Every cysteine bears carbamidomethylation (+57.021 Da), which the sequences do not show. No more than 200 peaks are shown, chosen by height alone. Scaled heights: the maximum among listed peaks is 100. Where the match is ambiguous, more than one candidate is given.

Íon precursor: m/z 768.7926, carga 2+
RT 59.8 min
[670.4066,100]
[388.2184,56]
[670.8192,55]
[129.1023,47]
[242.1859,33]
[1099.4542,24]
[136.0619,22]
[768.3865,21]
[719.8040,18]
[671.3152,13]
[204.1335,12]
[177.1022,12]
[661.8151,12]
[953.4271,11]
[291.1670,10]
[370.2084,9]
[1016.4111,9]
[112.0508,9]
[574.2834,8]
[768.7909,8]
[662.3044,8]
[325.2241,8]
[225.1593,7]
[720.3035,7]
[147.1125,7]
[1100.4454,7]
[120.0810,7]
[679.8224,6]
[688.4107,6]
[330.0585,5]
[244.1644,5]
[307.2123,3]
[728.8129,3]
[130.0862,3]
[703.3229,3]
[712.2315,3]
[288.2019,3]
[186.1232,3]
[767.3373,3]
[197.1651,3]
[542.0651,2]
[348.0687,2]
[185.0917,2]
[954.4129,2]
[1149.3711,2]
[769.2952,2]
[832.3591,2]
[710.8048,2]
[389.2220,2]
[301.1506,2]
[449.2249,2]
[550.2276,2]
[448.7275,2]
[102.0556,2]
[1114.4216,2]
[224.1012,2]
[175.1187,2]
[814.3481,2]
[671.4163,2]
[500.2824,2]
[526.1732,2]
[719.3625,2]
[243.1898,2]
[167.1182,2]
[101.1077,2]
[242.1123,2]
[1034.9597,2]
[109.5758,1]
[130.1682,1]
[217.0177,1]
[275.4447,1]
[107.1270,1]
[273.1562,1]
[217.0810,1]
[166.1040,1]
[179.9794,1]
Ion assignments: y1 (147.1125), y2 (204.1335), y3 (291.1670), y4 (388.2184), y6 (574.2834), y7 (703.3229), y8 (832.3591), b2 (242.1859), b9 (1149.3711), y1-18 (129.1023), y1-17 (130.0862), y2-18 (186.1232), y3-18 (273.1562), y4-18 (370.2084), y8-18 (814.3481), y10-98 (1016.4111), b2-17 (225.1593), b3-98 (325.2241), a1 (101.1077), precursor-98^2 (719.8040), precursor^2 (768.7909), int(PSG-18) (224.1012), int(PSG) (242.1123), imm(E) (102.0556), b2+i (243.1898), y4+i (389.2220), precursor-98^2+i (720.3035), precursor^2+i (769.2952)
Possible peptides:
* KLT(ph)S(ph)DEEGEPSGK 0.90
Modifications: phosphorylation on T3 and phosphorylation on S4
Chemical formula: C56H95N15O31P2
Monoisotopic mass: 1535.5794 Da
Precursor mass error: -5.7 ppm
Backbone bonds with an ion: 8 of 12
Order taken from the database: K1-L2, T3-D5, G8-E9

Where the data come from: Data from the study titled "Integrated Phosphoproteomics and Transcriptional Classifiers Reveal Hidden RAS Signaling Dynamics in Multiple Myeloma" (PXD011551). The sample was prepared from Homo sapiens. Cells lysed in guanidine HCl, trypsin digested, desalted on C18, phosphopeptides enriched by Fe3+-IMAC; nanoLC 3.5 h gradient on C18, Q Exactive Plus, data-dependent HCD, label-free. Sample conditions: health: multiple myeloma; strain: AMO-1; extract: phosphopeptide enrichment (Fe3+-IMAC). Enzyme: trypsin. Setup: Q Exactive Plus, HCD.